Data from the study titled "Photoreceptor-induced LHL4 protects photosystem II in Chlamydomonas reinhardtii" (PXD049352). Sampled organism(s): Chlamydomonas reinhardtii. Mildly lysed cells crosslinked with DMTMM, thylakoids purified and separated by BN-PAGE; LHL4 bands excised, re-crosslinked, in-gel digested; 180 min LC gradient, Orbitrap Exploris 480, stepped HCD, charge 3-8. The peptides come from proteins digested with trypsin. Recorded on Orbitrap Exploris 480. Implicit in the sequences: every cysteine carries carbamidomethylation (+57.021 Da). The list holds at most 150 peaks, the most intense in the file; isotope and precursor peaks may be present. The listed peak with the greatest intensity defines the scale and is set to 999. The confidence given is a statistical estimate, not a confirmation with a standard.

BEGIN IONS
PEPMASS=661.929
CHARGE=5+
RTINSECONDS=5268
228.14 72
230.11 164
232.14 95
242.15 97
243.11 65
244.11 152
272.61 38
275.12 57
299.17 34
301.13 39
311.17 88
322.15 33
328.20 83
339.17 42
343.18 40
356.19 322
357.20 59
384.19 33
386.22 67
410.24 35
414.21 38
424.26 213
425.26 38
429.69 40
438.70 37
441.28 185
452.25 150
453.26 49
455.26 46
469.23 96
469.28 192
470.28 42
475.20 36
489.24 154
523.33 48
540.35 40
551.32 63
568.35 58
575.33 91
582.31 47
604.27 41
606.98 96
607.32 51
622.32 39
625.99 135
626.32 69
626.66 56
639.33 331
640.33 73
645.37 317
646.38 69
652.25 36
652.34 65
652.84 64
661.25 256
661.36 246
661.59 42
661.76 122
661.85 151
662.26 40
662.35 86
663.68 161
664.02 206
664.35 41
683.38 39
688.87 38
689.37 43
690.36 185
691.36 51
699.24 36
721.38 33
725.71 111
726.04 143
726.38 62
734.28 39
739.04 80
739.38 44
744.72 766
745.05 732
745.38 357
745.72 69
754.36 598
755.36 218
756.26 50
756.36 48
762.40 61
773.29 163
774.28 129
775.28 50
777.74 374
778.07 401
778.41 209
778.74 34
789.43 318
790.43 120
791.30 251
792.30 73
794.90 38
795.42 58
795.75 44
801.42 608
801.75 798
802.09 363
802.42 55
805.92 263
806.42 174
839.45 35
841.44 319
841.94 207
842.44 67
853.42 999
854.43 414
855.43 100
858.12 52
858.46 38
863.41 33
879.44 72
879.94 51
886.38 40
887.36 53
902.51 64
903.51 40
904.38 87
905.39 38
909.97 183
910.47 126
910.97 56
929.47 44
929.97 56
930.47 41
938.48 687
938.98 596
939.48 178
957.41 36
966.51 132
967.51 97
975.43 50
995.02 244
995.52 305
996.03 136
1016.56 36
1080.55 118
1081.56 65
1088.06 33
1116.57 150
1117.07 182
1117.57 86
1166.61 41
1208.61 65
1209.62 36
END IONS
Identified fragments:
- 410.24: y(6)++
- 688.87: y(11)++
- 762.40: y(12)++
- 805.92: y(13)++
- 841.44: y(14)++
- 909.97: y(15)++
- 606.98: y(15)+++
- 938.48: y(16)++
- 625.99: y(16)+++
- 995.02: y(17)++
- 663.68: y(17)+++
- 1088.06: y(18)++
- 725.71: y(18)+++
- 1116.57: y(19)++
- 744.72: y(19)+++
- 777.74: y(20)+++
- 801.42: y(21)+++
- 858.12: y(23)+++
- 230.11: b(3)
- 475.20: b(5)
- 734.28: b(8)
- 791.30: b(9)
- 904.38: b(10)
- 975.43: b(11)
- 645.37: y(5)-H2O
- 929.47: y(16)-H2O++
- 929.97: y(16)-NH3++
- 773.29: b(9)-H2O
- 774.28: b(9)-NH3
- 886.38: b(10)-H2O
- 887.36: b(10)-NH3
- 957.41: b(11)-H2O
- 228.14: internal AVG
- 242.15: internal GIA
- 244.11: internal GW
- 343.18: internal VGW
- 414.21: internal AVGW
- 607.32: y(15)+++ M+1
- 626.32: y(16)+++ M+1
- 626.66: y(16)+++ M+2
- 646.38: y(5)-H2O M+1
- 664.02: y(17)+++ M+1
- 664.35: y(17)+++ M+2
- 689.37: y(11)++ M+1
- 726.04: y(18)+++ M+1
- 726.38: y(18)+++ M+2
- 745.05: y(19)+++ M+1
- 745.38: y(19)+++ M+2
- 745.72: y(19)+++ M+3
- 775.28: b(9)-NH3 M+1
- 778.07: y(20)+++ M+1
- 778.41: y(20)+++ M+2
- 778.74: y(20)+++ M+3
- 792.30: b(9) M+1
- 801.75: y(21)+++ M+1
- 802.09: y(21)+++ M+2
- 802.42: y(21)+++ M+3
- 806.42: y(13)++ M+1
- 841.94: y(14)++ M+1
- 842.44: y(14)++ M+2
- 858.46: y(23)+++ M+1
- 905.39: b(10) M+1
- 910.47: y(15)++ M+1
- 910.97: y(15)++ M+2
- 930.47: y(16)-NH3++ M+1
- 938.98: y(16)++ M+1
- 939.48: y(16)++ M+2
- 995.52: y(17)++ M+1
- 996.03: y(17)++ M+2
- 1117.07: y(19)++ M+1
- 1117.57: y(19)++ M+2
Leading candidate: TGAMNSGDGIAVGWLGHASFKDQEGRELFVR (firm)
Cleavages seen: 16 of 30
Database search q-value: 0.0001